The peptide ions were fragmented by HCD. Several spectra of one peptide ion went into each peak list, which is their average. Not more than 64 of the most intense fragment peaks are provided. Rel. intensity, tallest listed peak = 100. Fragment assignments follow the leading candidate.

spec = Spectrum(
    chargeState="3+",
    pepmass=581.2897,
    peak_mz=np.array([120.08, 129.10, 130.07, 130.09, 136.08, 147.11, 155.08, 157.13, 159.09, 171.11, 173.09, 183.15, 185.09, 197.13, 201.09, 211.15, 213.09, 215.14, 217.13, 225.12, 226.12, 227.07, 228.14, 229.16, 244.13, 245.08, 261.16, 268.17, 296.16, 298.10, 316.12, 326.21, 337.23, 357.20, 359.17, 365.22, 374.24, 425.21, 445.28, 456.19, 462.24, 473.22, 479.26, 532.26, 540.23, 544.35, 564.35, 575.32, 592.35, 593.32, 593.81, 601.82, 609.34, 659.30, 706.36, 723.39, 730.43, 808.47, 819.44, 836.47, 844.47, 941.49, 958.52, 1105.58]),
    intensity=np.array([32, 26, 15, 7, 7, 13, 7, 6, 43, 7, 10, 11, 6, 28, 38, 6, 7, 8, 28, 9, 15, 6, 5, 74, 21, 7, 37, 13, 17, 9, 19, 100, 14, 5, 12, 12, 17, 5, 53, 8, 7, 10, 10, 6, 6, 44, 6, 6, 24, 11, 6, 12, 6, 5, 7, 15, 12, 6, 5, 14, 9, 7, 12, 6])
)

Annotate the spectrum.
147.11 (y1), 261.16 (y2), 374.24 (y3), 445.28 (y4), 544.35 (y5), 730.43 (y6), 844.47 (y7), 958.52 (y8), 1105.58 (y9), 601.82 (y10++), 225.12 (b2), 296.16 (b3), 425.21 (b4), 540.23 (b5), 129.10 (y1-H2O), 130.09 (y1-NH3), 244.13 (y2-NH3), 941.49 (y8-NH3), 197.13 (a2), 268.17 (a3), 171.11 (int(VA)), 173.09 (int(AE-CO)), 185.09 (int(DP-CO)), 201.09 (int(AE)), 213.09 (int(DP)), 227.07 (int(ED-H2O)), 228.14 (int(LN)), 245.08 (int(ED)), 298.10 (int(AED-H2O)), 316.12 (int(AED)), 359.17 (int(PFN)), 473.22 (int(PFNN)), 659.30 (int(PFNNW)), 120.08 (F immonium), 159.09 (W immonium)

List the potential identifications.
Q(pyro)LAEDPFNNWVALNK 99%

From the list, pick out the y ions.
y1, y2, y3, y4, y5, y6, y7, y8, y9 and y10.

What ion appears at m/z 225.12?
What appears at m/z 225.12 is b2, namely the first 2 residues (QL), charge 1+.

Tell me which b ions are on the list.
b2, b3, b4 and b5.

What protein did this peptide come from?
Small ribosomal subunit protein bS1 (rpsA, P0AG67), residues 435 to 449.